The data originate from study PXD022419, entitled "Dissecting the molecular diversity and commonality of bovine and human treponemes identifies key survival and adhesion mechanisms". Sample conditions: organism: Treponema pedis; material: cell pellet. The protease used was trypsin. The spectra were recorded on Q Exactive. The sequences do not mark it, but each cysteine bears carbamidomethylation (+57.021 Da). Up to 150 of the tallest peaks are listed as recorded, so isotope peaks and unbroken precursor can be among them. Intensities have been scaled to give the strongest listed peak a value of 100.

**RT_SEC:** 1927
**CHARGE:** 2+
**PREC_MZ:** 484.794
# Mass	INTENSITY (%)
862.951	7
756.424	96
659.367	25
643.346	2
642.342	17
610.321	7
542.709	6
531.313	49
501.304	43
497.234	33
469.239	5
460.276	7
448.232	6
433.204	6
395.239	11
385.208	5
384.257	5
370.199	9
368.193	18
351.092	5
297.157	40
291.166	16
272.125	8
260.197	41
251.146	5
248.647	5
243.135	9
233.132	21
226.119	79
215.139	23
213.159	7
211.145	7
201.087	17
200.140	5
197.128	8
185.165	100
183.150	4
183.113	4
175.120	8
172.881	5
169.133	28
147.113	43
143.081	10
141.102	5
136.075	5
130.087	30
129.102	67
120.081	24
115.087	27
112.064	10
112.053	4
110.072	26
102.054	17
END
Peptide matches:
1. VLPQAAELK (prob. 99%)
Modified residues: none; Chemical formula: C44H77N11O13; Share of listed intensity explained: 58%; Protein match: 76K protein (TPE_0631, S5ZKQ0); Stretches of unproven order: V1-L2, A6-E7
Ion assignments:
147.11,y1
260.20,y2
460.28,y4
531.31,y5
659.37,y6
756.42,y7
213.16,b2
129.10,y1-H2O
130.09,y1-NH3
642.34,y6-NH3
370.20,y7-NH3^2
185.17,a2
272.13,AAE internal
297.16,PQA internal
368.19,PQAA internal
385.21,AAEL internal
497.23,PQAAE internal
610.32,PQAAEL internal
102.05,immonium E
643.35,y6-NH3 13C